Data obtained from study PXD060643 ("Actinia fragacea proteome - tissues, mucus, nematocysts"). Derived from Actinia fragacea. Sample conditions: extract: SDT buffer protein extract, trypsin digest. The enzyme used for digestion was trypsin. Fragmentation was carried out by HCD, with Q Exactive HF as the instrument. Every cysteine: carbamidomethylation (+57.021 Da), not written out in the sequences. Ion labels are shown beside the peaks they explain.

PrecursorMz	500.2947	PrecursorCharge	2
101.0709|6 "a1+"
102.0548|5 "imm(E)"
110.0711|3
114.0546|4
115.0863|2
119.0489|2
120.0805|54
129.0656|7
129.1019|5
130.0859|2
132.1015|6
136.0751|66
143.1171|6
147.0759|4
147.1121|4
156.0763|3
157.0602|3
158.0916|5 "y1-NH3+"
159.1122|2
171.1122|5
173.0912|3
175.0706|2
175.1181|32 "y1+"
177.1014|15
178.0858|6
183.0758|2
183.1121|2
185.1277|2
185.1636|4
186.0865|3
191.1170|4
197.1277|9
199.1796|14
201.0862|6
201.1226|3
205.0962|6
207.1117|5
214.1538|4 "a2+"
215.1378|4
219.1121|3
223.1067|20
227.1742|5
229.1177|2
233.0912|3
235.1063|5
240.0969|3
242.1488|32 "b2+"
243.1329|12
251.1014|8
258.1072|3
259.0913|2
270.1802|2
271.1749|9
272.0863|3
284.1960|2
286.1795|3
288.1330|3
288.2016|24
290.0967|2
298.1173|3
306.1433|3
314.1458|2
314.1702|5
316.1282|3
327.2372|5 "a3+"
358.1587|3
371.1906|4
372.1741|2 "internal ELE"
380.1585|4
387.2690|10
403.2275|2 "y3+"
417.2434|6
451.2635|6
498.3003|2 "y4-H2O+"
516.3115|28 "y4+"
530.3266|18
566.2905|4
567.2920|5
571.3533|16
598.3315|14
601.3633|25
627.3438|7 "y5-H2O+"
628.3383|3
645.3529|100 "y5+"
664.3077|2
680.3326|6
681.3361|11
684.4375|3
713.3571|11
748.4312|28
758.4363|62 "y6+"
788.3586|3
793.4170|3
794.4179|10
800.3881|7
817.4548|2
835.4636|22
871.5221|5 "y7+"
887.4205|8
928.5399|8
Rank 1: QILELEVR - 55% / QIELDLLR - 45%
More than one peptide fits the precursor and some of the fragments.
Observed mass: 998.575 Da